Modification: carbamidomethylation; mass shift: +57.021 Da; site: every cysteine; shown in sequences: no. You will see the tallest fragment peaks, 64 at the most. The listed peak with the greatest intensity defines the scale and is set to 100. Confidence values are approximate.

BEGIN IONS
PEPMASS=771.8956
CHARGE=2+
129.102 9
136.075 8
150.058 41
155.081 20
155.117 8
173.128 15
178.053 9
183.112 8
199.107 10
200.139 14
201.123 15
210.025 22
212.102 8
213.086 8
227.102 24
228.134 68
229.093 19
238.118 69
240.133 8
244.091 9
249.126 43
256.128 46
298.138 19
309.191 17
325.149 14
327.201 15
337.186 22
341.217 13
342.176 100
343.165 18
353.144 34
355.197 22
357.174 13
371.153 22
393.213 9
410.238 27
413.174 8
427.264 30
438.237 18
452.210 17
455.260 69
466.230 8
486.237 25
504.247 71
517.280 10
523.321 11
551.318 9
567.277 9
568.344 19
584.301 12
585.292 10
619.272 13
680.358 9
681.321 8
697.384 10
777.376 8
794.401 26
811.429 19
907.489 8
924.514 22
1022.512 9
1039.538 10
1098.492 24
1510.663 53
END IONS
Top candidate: INNLIENIDPGTVM (confidence 98%)
Modifications: none | Error: +0.5 ppm | Explained intensity: 68% | Cleavages seen: 10 of 13 | Protein match: Serpin A12 (SERPINA12, Q8IW75) | Termini: one end was not made by the enzyme
What each peak is:
150.058 → y1+
155.081 → internal PG
173.128 → internal TV-CO
183.112 → internal TV-H2O
200.139 → a2+
201.123 → internal TV
213.086 → internal DP
228.134 → b2+
229.093 → internal NN
238.118 → internal PGT-H2O
244.091 → internal EN
249.126 → y2+
256.128 → internal PGT
325.149 → b3-NH3+
341.217 → internal NLI
342.176 → b3+
355.197 → internal PGTV
357.174 → internal IEN
371.153 → internal DPGT
427.264 → a4+
438.237 → b4-NH3+
455.260 → b4+
486.237 → y5-H2O+
504.247 → y5+
551.318 → b5-NH3+
568.344 → b5+
619.272 → y6+
680.358 → b6-NH3+
697.384 → b6+
794.401 → b7-NH3+
811.429 → b7+
907.489 → b8-NH3+
924.514 → b8+
1022.512 → b9-NH3+
1039.538 → b9+

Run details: This one is from Homo sapiens. Experimental condition: material: eccrine sweat; clinical group: healthy. Digested with trypsin. Acquired on Q Exactive Plus. Charge deconvolution was applied to those fragments whose charge was readable.